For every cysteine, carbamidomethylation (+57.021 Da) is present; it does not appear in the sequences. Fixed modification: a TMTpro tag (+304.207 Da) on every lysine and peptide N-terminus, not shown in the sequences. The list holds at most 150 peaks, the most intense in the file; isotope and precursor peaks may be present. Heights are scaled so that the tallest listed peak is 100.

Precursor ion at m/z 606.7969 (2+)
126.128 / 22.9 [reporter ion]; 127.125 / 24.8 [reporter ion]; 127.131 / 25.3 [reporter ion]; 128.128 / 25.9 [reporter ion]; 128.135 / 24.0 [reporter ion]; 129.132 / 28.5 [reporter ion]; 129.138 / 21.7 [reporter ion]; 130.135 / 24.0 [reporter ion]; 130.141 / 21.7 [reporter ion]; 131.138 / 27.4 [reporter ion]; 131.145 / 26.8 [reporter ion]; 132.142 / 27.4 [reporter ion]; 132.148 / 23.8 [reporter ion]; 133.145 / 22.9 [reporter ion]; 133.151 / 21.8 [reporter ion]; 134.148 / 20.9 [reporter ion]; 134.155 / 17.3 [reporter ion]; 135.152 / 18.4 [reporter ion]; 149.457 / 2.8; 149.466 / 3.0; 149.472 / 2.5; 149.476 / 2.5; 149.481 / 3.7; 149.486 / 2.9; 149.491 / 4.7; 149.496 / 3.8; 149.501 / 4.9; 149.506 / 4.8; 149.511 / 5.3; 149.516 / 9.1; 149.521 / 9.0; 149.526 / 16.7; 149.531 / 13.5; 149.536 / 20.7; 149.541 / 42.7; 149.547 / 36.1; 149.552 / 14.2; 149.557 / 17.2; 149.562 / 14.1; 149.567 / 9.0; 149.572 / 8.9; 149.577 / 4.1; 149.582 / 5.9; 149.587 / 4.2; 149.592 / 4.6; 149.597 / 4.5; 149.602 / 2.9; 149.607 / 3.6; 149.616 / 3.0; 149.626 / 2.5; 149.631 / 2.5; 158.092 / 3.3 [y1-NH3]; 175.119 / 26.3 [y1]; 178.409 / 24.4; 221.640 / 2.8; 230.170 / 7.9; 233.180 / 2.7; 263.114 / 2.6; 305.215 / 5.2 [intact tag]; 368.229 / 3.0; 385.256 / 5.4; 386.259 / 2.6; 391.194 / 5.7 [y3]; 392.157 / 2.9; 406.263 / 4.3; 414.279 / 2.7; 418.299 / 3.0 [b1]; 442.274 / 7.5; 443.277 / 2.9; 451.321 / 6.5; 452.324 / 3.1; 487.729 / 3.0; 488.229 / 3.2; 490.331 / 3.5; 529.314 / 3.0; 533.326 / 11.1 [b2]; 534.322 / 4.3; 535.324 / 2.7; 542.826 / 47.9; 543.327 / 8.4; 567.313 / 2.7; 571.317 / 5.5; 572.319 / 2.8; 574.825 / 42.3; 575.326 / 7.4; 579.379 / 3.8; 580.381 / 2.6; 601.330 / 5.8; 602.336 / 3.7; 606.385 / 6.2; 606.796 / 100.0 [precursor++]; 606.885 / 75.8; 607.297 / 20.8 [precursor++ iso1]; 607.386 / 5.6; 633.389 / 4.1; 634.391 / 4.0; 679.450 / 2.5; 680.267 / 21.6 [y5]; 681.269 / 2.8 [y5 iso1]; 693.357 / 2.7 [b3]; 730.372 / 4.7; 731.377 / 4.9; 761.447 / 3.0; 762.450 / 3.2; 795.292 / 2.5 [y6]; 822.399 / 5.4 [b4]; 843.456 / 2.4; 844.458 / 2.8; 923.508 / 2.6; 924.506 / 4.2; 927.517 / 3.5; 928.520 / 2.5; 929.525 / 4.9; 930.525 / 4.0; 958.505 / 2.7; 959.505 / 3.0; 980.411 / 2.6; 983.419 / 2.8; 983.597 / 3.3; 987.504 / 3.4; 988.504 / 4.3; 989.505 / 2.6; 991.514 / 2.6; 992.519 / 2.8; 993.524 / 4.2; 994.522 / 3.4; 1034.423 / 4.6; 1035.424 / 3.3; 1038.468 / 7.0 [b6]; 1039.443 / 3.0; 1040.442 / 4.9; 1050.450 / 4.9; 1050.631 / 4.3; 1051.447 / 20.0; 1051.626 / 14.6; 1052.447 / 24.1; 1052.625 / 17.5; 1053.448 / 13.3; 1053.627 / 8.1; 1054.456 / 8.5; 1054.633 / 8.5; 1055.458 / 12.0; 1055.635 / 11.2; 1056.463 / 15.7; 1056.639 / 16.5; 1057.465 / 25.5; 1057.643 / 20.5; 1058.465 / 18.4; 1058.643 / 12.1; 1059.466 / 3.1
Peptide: LDCETDR (confidence 0.85)
Mods: only the fixed ones | Chemical formula: C42[13C]7H82N12[15N]2O19S | Error: +1.3 ppm | Matched intensity: 40% | From protein: Ras-related protein Rab-12 (RAB12, Q6IQ22)

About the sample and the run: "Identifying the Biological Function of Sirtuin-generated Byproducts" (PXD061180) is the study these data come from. The sample under study is from Homo sapiens. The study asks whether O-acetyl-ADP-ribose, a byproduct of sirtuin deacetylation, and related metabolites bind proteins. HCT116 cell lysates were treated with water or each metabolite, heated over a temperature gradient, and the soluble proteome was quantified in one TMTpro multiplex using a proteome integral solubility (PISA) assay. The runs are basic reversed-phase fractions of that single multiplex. Sample conditions: strain: HCT116; material: cell lysate; extract: soluble fraction after 48-58 °C heat gradient; multiplexed treatments: water control, O-acetyl-ADP-ribose, ADP-ribose, nicotinamide, NAD, AMP (1 mM each). Enzyme: trypsin. Acquired on Orbitrap Fusion Lumos with HCD.